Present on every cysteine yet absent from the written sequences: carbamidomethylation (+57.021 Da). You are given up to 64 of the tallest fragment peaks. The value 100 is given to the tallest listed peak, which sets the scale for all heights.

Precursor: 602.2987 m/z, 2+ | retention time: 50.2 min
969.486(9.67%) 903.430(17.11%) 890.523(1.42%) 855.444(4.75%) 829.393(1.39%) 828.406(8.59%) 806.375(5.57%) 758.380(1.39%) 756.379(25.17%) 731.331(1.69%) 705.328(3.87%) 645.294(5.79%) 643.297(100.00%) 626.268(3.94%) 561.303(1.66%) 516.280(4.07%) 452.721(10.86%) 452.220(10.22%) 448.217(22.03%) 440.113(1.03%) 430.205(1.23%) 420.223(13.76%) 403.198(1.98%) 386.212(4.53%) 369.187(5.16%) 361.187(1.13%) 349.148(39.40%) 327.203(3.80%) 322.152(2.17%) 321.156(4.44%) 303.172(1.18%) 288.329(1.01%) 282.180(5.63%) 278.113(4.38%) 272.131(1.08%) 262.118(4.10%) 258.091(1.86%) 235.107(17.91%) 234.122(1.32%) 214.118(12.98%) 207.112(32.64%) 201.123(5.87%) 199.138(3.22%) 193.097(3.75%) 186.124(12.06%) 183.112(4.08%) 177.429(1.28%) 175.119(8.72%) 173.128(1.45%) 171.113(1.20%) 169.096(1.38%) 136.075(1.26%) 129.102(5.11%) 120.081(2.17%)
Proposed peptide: SFNVIPCPNR
How sure: 99%
Modifications: only the fixed ones
Elemental formula: C52H82N16O15S
Monoisotopic mass: 1202.5866 Da
Mass error: -3.1 ppm
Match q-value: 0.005
From protein: TNF receptor-associated factor 4 (TRAF4, Q9BUZ4)
Residues: 107-116
Protein's organism: Homo sapiens
Cleavage: one end was not made by the enzyme
Order taken from the database: S1-F2, P6-C7, P8-N9
Fragment matches: 120.081 (immonium F); 175.119 (y1); 186.124 (int. NV-CO); 207.112 (a2); 214.118 (int. NV); 234.122 (int. FN-CO); 235.107 (b2); 258.091 (int. PC); 262.118 (int. FN); 272.131 (y2-NH3); 321.156 (a3); 322.152 (y5++); 327.203 (int. NVI); 349.148 (b3); 361.187 (int. FNV); 369.187 (y3-NH3); 386.212 (y3); 420.223 (a4); 430.205 (b4-H2O); 448.217 (b4); 561.303 (b5); 626.268 (y5-NH3); 643.297 (y5); 756.379 (y6); 855.444 (y7); 969.486 (y8)

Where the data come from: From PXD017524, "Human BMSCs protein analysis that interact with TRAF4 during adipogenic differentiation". The sample under study is from Homo sapiens. Conditions of this sample: material: bone marrow mesenchymal stem cells; medium: adipogenic medium; treatment: TRAF4 co-immunoprecipitation; extract: TRAF4 pull-down, SDS-PAGE gel bands. Proteins were digested with trypsin. Data were collected on Q Exactive.